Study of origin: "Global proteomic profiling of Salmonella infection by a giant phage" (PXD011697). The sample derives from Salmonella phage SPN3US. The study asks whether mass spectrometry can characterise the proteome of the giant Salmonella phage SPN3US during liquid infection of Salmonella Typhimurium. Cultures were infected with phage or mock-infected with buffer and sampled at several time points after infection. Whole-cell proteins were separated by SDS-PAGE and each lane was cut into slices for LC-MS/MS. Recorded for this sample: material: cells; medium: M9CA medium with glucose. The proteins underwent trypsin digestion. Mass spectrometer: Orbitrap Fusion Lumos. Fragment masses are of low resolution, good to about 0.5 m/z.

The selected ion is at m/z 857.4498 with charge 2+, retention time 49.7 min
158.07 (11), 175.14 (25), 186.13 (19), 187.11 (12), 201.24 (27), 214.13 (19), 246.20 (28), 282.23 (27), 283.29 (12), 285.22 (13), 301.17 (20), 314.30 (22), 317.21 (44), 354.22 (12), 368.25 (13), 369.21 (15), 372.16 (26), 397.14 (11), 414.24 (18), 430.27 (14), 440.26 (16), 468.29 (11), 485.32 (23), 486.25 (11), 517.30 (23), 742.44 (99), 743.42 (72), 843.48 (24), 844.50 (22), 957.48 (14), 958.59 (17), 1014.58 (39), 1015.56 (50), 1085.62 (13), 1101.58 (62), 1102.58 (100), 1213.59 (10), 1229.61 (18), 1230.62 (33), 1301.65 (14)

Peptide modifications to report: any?
No, none.

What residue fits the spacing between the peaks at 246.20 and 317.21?
Observed difference: 71.01. Matching residue: alanine (A). Residue mass: 71.04.

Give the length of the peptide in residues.
17 residues long.

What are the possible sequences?
LSVNAQSGNTPQSLAAR
How sure: 0.99

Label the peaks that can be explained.
y1 at 175.14 | y2 at 246.20 | y3 at 317.21 | y4 at 430.27 | y5 at 517.30 | y7 at 742.44 | y8 at 843.48 | y9 at 957.48 | y10 at 1014.58 | y11 at 1101.58 | y12 at 1229.61 | b2 at 201.24 | b4 at 414.24 | b5 at 485.32 | y1-17 at 158.07 | b3-18 at 282.23 | b4-17 at 397.14 | b5-17 at 468.29

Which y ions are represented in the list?
y1, y2, y3, y4, y5, y7, y8, y9, y10, y11 and y12.